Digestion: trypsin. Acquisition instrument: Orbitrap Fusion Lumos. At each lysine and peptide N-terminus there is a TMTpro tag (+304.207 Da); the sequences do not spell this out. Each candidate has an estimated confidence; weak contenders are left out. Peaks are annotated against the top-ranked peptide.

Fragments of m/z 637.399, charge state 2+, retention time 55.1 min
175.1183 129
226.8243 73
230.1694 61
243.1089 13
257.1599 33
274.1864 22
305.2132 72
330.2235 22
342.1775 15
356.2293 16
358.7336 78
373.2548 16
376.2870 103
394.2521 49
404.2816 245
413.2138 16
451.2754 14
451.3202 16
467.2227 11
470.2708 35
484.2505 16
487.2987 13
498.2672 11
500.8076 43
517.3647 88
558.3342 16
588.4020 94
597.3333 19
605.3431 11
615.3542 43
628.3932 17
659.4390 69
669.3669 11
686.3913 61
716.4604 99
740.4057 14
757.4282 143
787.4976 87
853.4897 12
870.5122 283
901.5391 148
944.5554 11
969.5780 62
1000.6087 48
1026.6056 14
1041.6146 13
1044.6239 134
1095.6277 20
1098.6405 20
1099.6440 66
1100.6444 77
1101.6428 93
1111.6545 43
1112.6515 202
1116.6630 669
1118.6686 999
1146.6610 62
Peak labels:
175.1183	y1
274.1864	y2
373.2548	y3
487.2987	y4
558.3342	y5
615.3542	y6
686.3913	y7
757.4282	y8
870.5122	y9
404.2816	b1
517.3647	b2
588.4020	b3
659.4390	b4
716.4604	b5
787.4976	b6
901.5391	b7
1000.6087	b8
257.1599	y2-NH3
356.2293	y3-NH3
470.2708	y4-NH3
669.3669	y7-NH3
740.4057	y8-NH3
853.4897	y9-NH3
376.2870	a1
628.3932	parent-H2O^2
243.1089	int. GAN
342.1775	int. GANV
305.2132	tag ion
Likeliest peptide: VIAAGANVVR, probability 99%
Molecular formula: C50[13C]7H101N15[15N]2O15 | Theoretical neutral mass: 1272.7839 Da | Cleavages seen: 9 of 9 | Precursor neutral mass: 1272.783 Da